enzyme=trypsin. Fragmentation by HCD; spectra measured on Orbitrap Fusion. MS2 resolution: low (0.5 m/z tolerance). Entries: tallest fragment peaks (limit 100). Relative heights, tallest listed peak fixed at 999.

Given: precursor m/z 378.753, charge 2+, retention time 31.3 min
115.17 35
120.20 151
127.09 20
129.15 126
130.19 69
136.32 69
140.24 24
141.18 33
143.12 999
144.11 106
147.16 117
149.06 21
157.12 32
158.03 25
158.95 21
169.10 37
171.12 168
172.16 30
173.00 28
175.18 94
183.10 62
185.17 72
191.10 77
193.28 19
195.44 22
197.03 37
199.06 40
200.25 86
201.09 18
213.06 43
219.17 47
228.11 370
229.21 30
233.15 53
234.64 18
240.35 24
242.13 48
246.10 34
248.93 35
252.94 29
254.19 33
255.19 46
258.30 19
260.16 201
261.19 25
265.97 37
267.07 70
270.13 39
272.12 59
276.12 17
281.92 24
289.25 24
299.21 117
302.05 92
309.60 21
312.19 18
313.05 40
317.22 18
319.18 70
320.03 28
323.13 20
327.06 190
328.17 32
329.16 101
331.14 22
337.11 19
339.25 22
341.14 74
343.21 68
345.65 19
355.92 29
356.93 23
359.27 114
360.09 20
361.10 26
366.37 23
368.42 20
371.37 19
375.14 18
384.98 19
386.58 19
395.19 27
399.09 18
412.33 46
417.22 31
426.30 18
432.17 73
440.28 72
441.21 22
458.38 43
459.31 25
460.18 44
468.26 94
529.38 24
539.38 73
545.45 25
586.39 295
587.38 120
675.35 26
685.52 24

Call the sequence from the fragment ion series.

The precursor at m/z 378.753 with charge 2+ has a neutral mass of 755.491 Da.

Start at 19.018 (water plus a proton) and follow the y series from the C-terminus:
y1 147.16: +128.14 = K/Q
y2 260.16: +113.00 = L/I
y3 359.27: +99.11 = V
y4 458.38: +99.11 = V
y5 529.38: +71.00 = A
y6 586.39: +57.01 = G
y7 685.52: +99.13 = V
Beyond the last y ion, up to the whole peptide (MH+): 70.98 = A

b ladder as read from the N-terminus, with a proton (1.007) as the base:
b2 171.12: +170.11 = possibly A + V, or G + L/I (order not shown)
b3 228.11: +56.99 = G
b4 299.21: +71.10 = A

It matches AVGAVVLK, which is 755.491 Da by calculation. These steps cannot tell L from I or K from Q.

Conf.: very strong, 99%
Peak annotations: 147.16: y1; 260.16: y2; 359.27: y3; 458.38: y4; 529.38: y5; 586.39: y6; 685.52: y7; 171.12: b2; 228.11: b3; 299.21: b4; 129.15: y1-H2O; 143.12: a2; 200.25: a3; 360.09: y3 13C; 587.38: y6 13C